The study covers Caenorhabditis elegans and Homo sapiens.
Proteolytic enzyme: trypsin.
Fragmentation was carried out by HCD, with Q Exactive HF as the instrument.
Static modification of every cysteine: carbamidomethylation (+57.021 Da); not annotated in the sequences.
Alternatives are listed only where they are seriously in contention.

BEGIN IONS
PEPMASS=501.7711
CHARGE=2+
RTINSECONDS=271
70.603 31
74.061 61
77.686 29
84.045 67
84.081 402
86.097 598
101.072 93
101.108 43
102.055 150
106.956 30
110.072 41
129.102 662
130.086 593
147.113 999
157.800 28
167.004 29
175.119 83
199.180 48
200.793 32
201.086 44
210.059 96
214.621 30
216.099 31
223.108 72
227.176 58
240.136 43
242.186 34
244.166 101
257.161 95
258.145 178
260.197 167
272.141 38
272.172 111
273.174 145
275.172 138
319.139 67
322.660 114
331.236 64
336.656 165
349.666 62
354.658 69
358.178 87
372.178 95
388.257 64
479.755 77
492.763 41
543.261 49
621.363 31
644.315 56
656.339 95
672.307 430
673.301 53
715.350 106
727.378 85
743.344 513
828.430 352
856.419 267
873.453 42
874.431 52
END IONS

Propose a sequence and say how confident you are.
TNRGNEALK - strong, 95%

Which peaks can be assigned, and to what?
74.061 is a1, 84.045 is imm. E-18, 84.081 is imm. K-17, 86.097 is imm. L/I, 101.108 is imm. K, 102.055 is imm. E, 129.102 is y1-18, 130.086 is y1-17, 147.113 is y1, 201.086 is int EA, 216.099 is b2, 242.186 is y2-18, 260.197 is y2, 331.236 is y3, 336.656 is b6^2, 372.178 is b7^2, 492.763 is p-18^2, 543.261 is b5, 644.315 is a6, 672.307 is b6, 715.350 is a7, 743.344 is b7, 828.430 is a8, 856.419 is b8

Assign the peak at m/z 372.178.
The m/z 372.178 peak is b7^2, meaning the first 7 residues (TNRGNEA), charge 2+.

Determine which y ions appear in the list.
y1, y2 and y3.

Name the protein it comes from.
Large ribosomal subunit protein uL13 (rpl-13A, Q27389, Caenorhabditis elegans), residues 93 to 101.